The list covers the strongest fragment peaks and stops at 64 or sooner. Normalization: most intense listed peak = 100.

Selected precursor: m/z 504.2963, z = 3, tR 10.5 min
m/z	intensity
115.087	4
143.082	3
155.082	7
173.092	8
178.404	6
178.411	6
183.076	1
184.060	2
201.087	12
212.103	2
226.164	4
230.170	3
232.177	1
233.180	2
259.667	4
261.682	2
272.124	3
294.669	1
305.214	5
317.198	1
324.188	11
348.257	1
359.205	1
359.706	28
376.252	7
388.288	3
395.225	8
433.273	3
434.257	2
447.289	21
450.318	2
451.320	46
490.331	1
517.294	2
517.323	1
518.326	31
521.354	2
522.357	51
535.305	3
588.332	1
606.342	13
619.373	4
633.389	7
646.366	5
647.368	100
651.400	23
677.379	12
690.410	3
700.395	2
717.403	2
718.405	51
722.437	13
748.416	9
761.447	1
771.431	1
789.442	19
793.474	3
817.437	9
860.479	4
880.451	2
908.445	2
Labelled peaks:
115.087: int AA-CO
143.082: int AA
173.092: int AE-CO
183.076: int AE-H2O
201.087: int AE
226.164: y1++
261.682: y2++
272.124: int AAE
305.214: intact tag
317.198: y3-H2O++
348.257: a1
376.252: b1
447.289: b2
451.320: y1
490.331: a3
518.326: b3
522.357: y2
619.373: a4
633.389: y3-H2O
647.368: b4
651.400: y3
690.410: a5
700.395: b5-H2O
718.405: b5
722.437: y4
761.447: a6
771.431: b6-H2O
789.442: b6
793.474: y5
860.479: b7
Assignment: (tmtpro)-AAAEAAAEAK(tmtpro) (confidence 0.99)
Elemental formula: C53[13C]14H113N13[15N]4O21; Calculated mass: 1509.8648 Da; Error: +1.5 ppm; Intensity explained: 74%; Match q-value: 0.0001; Protein match: Melanoma-associated antigen D2 (MAGED2, Q9UNF1); Precursor neutral mass: 1509.867 Da; Stretches of unproven order: none

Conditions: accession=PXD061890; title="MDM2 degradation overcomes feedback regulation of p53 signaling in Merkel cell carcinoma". Organism: Homo sapiens. Proteins were digested with trypsin. Spectra from Orbitrap Fusion Lumos, fragmentation method HCD.